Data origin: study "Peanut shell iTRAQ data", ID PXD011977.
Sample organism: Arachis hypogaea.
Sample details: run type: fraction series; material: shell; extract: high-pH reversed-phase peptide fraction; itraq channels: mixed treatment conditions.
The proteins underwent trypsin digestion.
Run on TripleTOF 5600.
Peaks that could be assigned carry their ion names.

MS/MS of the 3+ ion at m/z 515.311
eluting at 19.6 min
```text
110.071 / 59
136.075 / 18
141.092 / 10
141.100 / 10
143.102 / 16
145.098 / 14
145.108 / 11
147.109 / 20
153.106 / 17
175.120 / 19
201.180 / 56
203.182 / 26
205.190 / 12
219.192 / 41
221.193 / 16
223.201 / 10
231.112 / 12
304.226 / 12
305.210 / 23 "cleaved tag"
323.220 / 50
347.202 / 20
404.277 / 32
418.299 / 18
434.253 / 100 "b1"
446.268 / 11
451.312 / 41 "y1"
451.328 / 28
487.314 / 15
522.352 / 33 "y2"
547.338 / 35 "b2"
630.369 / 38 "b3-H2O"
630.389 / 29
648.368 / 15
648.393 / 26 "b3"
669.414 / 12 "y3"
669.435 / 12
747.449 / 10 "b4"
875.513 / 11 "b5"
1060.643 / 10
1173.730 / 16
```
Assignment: (itraq8)-EITVQFAK(itraq8) (99%)
Formula: C57[13C]14H118N16[15N]2O19 | Explained intensity: 34% | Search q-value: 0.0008 | Observed mass: 1542.911 Da